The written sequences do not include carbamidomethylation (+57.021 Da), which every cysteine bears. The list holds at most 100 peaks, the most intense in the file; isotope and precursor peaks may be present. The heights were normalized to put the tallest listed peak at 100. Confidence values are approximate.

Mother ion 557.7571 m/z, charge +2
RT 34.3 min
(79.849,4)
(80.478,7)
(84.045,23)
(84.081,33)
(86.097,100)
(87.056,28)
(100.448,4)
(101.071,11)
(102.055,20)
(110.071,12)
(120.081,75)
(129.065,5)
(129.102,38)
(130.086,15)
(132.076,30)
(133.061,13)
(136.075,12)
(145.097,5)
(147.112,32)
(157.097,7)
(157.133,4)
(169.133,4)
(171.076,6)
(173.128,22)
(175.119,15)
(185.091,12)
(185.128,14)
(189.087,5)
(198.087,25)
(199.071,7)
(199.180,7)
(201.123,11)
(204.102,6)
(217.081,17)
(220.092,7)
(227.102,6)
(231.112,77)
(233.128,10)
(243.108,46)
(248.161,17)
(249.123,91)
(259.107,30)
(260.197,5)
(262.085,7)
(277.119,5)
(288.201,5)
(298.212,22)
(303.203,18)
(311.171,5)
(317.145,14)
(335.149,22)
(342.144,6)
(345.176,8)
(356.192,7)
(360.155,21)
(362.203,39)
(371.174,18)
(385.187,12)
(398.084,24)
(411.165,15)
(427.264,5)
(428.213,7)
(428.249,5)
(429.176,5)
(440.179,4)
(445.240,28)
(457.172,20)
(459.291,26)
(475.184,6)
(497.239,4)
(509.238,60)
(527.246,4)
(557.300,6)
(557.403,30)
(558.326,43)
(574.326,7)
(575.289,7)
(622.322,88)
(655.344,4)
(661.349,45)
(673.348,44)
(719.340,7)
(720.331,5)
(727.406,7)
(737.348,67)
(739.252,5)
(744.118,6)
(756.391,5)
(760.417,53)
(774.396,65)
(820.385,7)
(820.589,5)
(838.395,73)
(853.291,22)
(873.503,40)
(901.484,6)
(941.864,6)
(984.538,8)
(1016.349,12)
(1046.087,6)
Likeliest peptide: EFTDLM(+15.99)NTK
Certainty: 99%
Mass error: -1.4 ppm
Share of listed intensity explained: 53%
Cleavages seen: 7 of 8
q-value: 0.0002
From protein: LTD domain-containing protein (A0A5K4FFR4)
Location: 377-385
Taxon: Schistosoma mansoni
Measured neutral mass: 1113.500 Da
Order not shown by the fragments: E1-F2
Assigned peaks: 86.097: imm L/I, 249.123: a2, 622.322: y5, 120.081: imm F, 838.395: y7, 737.348: y6, 774.396: y7-CH4SO, 509.238: y4, 673.348: y6-CH4SO, 558.326: y5-CH4SO, 362.203: y3, 129.102: y1-H2O, 84.081: imm K-NH3, 147.112: y1, 259.107: b2-H2O, 87.056: imm N, 445.240: y4-CH4SO, 84.045: imm E-H2O, 360.155: b3-H2O, 102.055: a1, 248.161: y2, 130.086: y1-NH3, 345.176: y3-NH3, 820.385: y7-H2O, 719.340: y6-H2O, 475.184: b4-H2O, 277.119: b2

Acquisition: Species sampled: Schistosoma mansoni. Sample conditions: material: esophageal fragment of adult worm; time: adult, 45 days after mouse infection. The digestion used trypsin. Tandem mass spectra were obtained on Q Exactive HF.